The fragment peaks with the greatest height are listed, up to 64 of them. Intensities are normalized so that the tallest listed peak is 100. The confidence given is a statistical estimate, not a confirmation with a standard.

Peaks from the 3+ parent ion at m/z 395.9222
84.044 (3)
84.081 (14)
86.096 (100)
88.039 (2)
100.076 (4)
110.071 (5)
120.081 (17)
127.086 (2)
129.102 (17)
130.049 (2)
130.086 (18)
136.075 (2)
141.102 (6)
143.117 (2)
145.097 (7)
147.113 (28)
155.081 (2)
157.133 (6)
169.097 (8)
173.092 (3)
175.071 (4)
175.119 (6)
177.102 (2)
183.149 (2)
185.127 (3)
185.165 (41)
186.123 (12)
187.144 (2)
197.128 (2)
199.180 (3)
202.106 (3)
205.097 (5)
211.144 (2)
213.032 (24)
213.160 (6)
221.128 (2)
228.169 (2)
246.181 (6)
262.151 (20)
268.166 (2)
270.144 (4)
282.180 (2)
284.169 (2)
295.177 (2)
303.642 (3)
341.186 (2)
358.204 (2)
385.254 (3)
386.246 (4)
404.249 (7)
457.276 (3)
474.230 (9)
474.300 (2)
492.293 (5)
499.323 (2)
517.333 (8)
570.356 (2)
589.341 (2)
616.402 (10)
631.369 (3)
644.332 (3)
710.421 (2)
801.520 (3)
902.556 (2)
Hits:
#1 VIATK[+57.0215]VLGTVK: tentative, 45%
#2 VLATK[+57.0215]VLGTVK: tentative, 45%
Measured neutral mass: 1184.745 Da
Fragment assignments (first sequence): 84.081 (immonium K-NH3); 86.096 (immonium L/I); 129.102 (y1-H2O); 130.086 (y1-NH3); 145.097 (int(AT-CO)); 147.113 (y1); 155.081 (int(AT-H2O)); 157.133 (int(IA-CO)); 173.092 (int(AT)); 185.127 (int(IA)); 185.165 (a2); 213.160 (b2); 228.169 (y2-H2O); 246.181 (y2); 404.249 (y4); 457.276 (int(ATK[+57.0215]V)); 499.323 (y5-H2O); 517.333 (y5); 570.356 (b5); 616.402 (y6); 801.520 (y7); 902.556 (y8)

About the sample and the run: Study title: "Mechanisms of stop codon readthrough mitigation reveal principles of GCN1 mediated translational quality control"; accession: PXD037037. Species in the dataset: Caenorhabditis elegans and Homo sapiens. Digestion enzyme: trypsin. Spectra from Q Exactive HF, fragmentation method HCD.